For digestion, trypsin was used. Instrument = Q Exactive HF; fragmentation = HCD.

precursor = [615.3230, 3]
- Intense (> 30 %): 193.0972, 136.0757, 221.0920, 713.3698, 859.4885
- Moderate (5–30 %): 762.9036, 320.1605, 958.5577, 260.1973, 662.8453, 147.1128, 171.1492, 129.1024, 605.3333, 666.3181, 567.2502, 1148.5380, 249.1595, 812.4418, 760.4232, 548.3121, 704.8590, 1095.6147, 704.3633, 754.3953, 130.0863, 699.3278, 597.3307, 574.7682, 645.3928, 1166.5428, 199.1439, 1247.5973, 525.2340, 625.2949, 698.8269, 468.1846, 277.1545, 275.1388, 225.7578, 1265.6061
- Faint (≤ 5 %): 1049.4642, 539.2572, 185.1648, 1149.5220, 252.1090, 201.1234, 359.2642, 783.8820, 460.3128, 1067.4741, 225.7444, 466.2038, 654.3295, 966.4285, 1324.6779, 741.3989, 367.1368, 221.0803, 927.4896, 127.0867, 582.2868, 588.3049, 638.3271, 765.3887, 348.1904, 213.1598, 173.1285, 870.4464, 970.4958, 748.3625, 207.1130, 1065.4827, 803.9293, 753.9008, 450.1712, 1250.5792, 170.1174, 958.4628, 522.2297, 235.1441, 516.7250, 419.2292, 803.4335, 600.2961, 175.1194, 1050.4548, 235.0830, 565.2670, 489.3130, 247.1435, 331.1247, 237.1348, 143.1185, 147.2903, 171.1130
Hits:
  GYVVTN[Deamidated]NHVVDNATVIK (confidence 90%)
  GYVVTNN[Deamidated]HVVDNATVIK (confidence 10%)
The fragments leave the site open.
PTMs: deamidation on N6
Molecular formula: C81H130N22O27
Calculated monoisotopic mass: 1842.9476 Da
Share of listed intensity explained: 74%
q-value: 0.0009
Observed mass: 1842.947 Da
Order not fixed by the main ion series: G1-Y2, N12-A13
Fragment ions (top candidate): y1 at 147.1128; y2 at 260.1973; y3 at 359.2642; y4 at 460.3128; y6 at 645.3928; y7 at 760.4232; y8 at 859.4885; y9 at 958.5577; y10 at 1095.6147; y10++ at 548.3121; y11++ at 605.3333; y12 at 1324.6779; y12++ at 662.8453; y13++ at 713.3698; y14++ at 762.9036; y15++ at 812.4418; b2 at 221.0920; b3 at 320.1605; b4 at 419.2292; y1-H2O at 129.1024; y1-NH3 at 130.0863; y12-NH3++ at 654.3295; y13-H2O++ at 704.3633; y13-NH3++ at 704.8590; y14-H2O++ at 753.9008; y14-NH3++ at 754.3953; y15-H2O++ at 803.4335; y15-NH3++ at 803.9293; b15-H2O++ at 783.8820; a2 at 193.0972; int(VV-CO) at 171.1492; int(VT-CO) at 173.1285; int(VI-CO) at 185.1648; int(VV) at 199.1439; int(VT) at 201.1234; int(VI) at 213.1598; int(HV) at 237.1348; int(NH) at 252.1090; int(TN[Deamidated]N) at 331.1247; int(N[Deamidated]NH) at 367.1368; int(N[Deamidated]NHV) at 466.2038; int(TN[Deamidated]NH) at 468.1846; imm. Y at 136.0757